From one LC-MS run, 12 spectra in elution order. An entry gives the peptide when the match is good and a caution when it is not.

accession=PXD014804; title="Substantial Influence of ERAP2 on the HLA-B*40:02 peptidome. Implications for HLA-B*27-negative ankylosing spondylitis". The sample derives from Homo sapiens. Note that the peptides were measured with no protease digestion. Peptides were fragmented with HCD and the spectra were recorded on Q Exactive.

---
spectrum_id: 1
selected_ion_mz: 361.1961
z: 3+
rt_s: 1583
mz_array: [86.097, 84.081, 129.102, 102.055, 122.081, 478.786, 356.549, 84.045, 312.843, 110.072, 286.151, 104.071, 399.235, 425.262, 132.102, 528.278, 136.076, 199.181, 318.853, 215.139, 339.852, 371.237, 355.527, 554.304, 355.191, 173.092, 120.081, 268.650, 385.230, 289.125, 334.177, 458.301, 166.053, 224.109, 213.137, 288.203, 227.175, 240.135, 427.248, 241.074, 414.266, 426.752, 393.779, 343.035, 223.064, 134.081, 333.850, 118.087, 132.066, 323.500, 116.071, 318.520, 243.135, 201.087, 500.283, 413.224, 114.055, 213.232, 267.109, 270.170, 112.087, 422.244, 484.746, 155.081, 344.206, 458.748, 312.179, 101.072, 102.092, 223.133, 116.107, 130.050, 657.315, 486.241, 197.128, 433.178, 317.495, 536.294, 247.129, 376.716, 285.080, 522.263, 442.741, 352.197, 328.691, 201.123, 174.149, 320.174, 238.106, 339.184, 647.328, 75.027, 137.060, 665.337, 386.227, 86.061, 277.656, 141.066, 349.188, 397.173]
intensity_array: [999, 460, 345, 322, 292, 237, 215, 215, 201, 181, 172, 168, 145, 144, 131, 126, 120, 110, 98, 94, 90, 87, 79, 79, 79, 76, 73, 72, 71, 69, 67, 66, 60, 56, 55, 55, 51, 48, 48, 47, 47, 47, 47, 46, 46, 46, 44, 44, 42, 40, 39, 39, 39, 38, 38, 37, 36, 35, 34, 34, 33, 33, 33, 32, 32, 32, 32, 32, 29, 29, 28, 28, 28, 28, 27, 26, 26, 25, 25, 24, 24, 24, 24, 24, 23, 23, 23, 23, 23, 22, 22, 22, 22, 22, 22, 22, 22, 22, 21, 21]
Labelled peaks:
84.045	immonium E-18
86.097	immonium L/I
102.055	immonium E
110.072	immonium H
112.087	immonium R-17
132.102	y1
213.137	y3^2+
215.139	a2
243.135	b2
268.650	y4-18^2+
277.656	y4^2+
288.203	y2
323.500	y7^3+
355.191	p-18^3+
355.527	p-18^3+ isotope
371.237	a3
399.235	b3
425.262	y3
484.746	y7^2+
500.283	a4
528.278	b4
536.294	y4-18
554.304	y4
657.315	b5
665.337	y5-18
Proposed peptide: IEREEHRL (confidence 0.98)
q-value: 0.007
Residues whose order the peaks leave open: none

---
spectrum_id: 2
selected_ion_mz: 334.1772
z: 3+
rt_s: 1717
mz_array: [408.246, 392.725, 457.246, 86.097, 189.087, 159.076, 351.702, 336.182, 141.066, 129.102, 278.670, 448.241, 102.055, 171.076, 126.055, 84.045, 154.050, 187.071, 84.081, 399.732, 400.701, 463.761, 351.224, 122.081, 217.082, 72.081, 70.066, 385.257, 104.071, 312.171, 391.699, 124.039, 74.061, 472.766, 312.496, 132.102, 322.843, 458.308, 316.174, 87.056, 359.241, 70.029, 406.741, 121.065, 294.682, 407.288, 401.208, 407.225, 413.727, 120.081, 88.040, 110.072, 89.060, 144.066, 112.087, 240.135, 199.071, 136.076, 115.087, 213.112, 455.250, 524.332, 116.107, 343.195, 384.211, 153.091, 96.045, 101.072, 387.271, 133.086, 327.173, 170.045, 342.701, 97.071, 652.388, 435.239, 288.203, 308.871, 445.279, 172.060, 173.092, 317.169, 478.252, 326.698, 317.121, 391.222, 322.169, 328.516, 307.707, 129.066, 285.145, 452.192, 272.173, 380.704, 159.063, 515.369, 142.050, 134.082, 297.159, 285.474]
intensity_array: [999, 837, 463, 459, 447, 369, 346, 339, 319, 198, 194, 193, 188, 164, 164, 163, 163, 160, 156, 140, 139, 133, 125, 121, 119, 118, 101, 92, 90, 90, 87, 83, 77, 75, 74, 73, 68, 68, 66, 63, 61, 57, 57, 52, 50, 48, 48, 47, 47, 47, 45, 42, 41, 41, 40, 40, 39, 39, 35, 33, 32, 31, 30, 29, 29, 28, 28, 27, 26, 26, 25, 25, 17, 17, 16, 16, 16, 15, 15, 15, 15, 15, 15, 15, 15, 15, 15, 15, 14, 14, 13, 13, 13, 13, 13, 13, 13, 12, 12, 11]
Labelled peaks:
70.066	immonium P
84.045	immonium E-18
86.097	immonium L/I
88.040	immonium D
102.055	immonium E
112.087	immonium R-17
132.102	y1
189.087	a2
199.071	b2-18
217.082	b2
288.203	y2
326.698	y6-17^2+
384.211	y7-17^2+
385.257	y3
392.725	y7^2+
448.241	y8-18^2+
457.246	y8^2+
524.332	y4-17
652.388	y6-17
Proposed peptide: SEDGARPRL (confidence 0.90)
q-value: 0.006
Residues whose order the peaks leave open: D3-R6

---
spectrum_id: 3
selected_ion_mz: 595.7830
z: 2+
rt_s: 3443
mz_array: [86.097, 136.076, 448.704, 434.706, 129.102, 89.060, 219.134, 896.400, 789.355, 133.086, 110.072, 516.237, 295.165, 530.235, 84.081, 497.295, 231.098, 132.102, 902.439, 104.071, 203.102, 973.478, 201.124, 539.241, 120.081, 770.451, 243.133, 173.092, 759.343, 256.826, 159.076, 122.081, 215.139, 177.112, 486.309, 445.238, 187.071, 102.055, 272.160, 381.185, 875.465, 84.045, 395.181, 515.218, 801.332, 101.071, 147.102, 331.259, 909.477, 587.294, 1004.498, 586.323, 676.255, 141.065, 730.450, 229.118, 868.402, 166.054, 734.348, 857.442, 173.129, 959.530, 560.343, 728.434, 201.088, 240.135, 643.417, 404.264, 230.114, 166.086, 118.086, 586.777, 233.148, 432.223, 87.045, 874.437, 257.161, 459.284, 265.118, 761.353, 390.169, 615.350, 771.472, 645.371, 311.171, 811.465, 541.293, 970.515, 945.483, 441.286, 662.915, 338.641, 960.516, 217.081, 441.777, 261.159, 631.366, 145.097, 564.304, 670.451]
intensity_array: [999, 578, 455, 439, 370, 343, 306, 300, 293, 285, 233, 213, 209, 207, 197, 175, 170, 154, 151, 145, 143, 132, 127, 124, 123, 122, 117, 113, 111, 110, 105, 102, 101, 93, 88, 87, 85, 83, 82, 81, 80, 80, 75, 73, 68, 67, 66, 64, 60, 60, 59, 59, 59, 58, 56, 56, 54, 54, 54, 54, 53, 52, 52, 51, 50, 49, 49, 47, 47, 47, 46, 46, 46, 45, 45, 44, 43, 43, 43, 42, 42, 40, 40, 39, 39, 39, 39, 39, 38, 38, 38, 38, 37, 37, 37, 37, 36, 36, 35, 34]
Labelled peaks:
84.045	immonium E-18
86.097	immonium L/I
102.055	immonium E
110.072	immonium H
120.081	immonium F
132.102	y1
136.076	immonium Y
159.076	a2
187.071	b2
295.165	y2
432.223	y3
445.238	y7^2+
448.704	b8^2+
515.218	b5
530.235	b9^2+
586.777	p-18^2+
759.343	b7
868.402	a8
896.400	b8
1004.498	y8
Proposed peptide: GEDGRPFHYL (confidence 0.90)
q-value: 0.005
Residues whose order the peaks leave open: G1-E2, G4-R5, P6-F7

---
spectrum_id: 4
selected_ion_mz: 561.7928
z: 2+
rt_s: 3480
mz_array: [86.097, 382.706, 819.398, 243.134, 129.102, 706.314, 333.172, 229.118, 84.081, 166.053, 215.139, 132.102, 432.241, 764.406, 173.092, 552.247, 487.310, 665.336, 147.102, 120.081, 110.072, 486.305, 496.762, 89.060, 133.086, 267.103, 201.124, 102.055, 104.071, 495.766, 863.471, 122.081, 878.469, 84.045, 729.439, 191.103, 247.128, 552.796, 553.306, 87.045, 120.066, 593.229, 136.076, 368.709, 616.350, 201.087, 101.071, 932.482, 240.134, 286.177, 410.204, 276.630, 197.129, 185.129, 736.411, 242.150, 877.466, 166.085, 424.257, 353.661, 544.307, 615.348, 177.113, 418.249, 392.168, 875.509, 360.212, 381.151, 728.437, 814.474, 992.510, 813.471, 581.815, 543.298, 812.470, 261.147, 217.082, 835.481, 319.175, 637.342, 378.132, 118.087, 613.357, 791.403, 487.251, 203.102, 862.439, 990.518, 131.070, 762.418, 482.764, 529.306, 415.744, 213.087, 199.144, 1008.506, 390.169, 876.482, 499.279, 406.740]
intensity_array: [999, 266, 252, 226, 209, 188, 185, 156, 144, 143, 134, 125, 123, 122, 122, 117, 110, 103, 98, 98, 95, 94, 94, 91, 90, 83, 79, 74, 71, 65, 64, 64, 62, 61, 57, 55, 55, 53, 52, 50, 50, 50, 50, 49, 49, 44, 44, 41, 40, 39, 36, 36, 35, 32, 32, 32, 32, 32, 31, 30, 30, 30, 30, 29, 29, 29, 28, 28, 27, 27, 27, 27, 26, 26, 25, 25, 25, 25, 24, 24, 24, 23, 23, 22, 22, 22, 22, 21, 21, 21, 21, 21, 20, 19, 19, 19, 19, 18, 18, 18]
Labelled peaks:
84.045	immonium E-18
86.097	immonium L/I
102.055	y1-18
110.072	immonium H
120.066	y1
173.092	y2-18
191.103	y2
286.177	y3-18
353.661	b6^2+
381.151	b3
410.204	b7^2+
593.229	b5
706.314	b6
791.403	a7
819.398	b7
932.482	b8
Proposed peptide: HENPDIIIAT (confidence 0.95)
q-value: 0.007
Residues whose order the peaks leave open: H1-N3, P4-D5

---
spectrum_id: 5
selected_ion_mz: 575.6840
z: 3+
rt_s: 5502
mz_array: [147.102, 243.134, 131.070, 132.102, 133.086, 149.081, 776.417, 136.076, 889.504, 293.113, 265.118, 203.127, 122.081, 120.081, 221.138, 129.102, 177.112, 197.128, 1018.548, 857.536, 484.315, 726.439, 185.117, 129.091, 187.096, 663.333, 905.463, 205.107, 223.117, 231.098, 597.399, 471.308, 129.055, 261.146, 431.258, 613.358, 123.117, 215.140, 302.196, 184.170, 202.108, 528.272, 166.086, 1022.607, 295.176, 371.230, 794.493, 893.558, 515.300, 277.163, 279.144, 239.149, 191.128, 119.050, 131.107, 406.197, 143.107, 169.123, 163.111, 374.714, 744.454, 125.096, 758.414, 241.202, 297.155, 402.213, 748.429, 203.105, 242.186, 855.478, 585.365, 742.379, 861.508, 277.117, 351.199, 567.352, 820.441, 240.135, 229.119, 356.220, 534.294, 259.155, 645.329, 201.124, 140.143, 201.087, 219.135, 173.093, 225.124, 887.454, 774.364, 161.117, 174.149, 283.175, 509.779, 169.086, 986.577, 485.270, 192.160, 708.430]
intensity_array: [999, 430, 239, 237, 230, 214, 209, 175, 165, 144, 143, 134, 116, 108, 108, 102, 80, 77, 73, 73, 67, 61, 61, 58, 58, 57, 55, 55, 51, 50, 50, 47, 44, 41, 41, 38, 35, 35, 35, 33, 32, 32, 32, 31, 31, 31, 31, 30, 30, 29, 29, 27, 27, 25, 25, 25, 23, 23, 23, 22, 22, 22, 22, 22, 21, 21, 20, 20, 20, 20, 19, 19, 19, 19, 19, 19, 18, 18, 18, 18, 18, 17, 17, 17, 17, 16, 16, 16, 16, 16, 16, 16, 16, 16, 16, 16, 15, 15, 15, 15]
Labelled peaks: -
Proposed peptide: unknown

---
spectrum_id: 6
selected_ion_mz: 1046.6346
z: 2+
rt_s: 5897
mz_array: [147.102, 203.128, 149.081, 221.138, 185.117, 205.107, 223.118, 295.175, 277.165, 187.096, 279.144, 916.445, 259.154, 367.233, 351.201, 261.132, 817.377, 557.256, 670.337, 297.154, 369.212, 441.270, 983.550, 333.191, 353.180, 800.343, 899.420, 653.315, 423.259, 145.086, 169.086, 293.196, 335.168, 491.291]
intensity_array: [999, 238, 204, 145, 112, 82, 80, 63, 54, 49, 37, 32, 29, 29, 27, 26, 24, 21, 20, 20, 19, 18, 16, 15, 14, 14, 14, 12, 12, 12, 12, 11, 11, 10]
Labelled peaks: -
Proposed peptide: unknown

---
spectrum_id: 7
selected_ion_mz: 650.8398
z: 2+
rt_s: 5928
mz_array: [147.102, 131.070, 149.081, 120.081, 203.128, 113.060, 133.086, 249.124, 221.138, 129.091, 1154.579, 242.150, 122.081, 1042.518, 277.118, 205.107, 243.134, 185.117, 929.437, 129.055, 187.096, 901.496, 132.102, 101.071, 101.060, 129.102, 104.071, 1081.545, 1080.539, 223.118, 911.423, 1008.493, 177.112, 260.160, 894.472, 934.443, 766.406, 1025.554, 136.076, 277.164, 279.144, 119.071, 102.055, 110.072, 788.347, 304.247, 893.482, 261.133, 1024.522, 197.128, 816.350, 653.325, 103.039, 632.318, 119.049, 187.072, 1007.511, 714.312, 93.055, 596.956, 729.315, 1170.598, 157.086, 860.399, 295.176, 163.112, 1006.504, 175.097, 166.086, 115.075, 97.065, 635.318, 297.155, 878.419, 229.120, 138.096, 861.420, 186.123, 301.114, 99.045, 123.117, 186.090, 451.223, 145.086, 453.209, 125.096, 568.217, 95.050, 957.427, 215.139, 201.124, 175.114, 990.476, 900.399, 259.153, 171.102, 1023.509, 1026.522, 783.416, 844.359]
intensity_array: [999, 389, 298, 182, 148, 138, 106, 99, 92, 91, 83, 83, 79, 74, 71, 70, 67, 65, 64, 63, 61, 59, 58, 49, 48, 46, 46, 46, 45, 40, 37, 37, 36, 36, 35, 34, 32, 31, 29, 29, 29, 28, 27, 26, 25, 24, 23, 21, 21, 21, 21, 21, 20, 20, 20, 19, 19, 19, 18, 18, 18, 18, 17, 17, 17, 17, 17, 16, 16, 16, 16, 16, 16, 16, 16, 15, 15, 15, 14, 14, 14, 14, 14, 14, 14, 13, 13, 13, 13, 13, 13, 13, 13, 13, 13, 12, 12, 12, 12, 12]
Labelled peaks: -
Proposed peptide: unknown

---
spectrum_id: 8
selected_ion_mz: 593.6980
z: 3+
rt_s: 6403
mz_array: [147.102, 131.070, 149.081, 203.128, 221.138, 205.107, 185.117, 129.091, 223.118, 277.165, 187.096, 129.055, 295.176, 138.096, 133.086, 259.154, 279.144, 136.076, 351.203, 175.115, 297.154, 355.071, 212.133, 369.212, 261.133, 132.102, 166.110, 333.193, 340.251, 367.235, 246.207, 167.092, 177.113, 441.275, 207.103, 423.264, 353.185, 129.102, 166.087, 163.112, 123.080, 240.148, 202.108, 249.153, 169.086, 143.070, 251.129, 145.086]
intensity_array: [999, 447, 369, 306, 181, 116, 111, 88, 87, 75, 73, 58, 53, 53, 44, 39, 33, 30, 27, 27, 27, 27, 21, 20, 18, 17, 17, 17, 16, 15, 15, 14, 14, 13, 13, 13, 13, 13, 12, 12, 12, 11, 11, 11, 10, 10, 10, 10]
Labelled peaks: -
Proposed peptide: none found

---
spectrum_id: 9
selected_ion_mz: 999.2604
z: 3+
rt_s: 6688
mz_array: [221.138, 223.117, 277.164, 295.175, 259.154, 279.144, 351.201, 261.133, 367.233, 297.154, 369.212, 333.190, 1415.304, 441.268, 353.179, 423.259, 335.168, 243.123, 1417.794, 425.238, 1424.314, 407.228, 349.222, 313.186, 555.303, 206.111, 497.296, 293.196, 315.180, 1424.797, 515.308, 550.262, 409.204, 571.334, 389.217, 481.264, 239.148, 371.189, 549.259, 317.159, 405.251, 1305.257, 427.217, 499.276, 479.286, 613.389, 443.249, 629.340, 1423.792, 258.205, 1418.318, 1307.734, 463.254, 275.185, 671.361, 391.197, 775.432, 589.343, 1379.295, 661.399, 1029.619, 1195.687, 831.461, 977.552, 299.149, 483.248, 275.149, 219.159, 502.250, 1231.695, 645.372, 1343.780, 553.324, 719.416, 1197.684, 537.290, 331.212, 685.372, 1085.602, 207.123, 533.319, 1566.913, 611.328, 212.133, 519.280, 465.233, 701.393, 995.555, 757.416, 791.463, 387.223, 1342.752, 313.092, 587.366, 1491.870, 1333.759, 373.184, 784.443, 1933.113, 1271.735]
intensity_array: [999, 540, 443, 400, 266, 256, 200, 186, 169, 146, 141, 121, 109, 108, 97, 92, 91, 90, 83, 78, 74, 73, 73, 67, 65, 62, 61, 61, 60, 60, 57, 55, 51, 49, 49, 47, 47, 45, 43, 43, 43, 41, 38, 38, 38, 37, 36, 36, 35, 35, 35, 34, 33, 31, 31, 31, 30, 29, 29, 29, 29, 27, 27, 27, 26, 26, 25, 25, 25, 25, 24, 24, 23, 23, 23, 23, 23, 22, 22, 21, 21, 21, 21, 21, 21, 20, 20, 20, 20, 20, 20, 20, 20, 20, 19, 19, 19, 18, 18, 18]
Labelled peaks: -
Proposed peptide: unassigned

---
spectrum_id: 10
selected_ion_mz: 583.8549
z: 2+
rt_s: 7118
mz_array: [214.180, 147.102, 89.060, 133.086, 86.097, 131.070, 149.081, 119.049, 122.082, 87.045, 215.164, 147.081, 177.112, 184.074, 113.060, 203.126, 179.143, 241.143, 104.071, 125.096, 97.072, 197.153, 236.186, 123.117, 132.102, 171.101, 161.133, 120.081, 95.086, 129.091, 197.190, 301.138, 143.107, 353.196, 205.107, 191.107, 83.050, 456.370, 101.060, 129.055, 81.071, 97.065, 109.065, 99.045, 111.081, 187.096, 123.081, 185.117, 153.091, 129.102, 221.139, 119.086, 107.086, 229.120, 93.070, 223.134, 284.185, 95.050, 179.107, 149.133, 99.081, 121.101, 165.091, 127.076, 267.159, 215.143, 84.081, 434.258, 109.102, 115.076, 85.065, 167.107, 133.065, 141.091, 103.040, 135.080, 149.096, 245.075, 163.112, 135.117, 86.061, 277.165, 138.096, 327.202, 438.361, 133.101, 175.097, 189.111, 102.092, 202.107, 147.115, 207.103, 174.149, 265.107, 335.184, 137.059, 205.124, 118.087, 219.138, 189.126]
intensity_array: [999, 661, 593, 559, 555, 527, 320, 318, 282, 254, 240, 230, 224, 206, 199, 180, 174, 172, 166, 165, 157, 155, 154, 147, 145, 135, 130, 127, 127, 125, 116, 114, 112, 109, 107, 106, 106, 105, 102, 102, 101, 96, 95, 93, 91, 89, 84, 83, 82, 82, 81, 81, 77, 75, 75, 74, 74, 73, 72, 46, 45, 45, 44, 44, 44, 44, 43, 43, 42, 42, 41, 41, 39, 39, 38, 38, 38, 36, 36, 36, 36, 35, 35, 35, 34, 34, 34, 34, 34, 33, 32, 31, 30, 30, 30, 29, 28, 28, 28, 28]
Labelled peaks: -
Proposed peptide: none found

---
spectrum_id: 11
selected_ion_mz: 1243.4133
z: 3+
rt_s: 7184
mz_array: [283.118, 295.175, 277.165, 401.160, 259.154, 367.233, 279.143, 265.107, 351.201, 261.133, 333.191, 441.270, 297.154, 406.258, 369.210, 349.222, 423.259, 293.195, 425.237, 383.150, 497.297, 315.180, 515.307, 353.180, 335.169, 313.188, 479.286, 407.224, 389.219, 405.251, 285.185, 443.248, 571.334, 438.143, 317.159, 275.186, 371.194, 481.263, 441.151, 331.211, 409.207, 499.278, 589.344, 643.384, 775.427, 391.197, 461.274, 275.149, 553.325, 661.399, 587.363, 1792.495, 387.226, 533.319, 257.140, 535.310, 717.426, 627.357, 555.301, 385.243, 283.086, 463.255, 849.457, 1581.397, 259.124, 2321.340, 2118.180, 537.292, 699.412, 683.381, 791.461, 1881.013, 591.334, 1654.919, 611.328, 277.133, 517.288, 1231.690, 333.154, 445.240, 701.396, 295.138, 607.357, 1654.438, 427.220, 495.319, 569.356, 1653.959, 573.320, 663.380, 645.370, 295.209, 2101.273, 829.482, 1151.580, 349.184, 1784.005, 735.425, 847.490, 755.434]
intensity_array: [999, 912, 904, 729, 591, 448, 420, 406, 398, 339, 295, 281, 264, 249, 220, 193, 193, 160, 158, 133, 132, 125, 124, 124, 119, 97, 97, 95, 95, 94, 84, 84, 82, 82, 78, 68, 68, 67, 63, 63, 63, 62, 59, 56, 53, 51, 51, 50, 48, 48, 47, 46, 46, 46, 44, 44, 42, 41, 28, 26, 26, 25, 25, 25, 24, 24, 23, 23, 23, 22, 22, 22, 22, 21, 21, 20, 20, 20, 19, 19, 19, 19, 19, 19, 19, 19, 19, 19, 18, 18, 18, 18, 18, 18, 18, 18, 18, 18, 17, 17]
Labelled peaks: -
Proposed peptide: none found

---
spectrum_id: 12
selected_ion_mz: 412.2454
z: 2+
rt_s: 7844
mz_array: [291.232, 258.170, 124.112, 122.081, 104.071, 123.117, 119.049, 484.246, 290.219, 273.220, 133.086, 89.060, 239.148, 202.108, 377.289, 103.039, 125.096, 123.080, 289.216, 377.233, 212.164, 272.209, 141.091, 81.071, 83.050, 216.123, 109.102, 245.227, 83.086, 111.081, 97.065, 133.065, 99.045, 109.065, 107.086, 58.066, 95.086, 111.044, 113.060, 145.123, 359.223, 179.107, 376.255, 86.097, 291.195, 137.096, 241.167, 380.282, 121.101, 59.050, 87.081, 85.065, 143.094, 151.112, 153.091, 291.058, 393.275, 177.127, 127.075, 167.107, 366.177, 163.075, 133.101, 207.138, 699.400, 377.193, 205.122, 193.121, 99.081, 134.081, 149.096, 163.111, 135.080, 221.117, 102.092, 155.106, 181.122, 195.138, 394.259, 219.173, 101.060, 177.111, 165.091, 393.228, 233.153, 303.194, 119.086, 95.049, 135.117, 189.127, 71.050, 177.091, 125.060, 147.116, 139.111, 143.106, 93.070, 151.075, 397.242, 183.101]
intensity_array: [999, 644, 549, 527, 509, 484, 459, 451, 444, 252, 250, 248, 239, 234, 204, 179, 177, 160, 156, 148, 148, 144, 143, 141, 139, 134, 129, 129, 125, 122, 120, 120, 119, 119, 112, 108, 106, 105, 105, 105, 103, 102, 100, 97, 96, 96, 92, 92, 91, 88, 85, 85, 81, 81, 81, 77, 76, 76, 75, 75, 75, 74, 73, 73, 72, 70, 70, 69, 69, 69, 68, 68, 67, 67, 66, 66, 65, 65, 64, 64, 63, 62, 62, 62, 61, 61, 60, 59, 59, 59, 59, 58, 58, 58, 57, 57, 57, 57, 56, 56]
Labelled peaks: -
Proposed peptide: not identified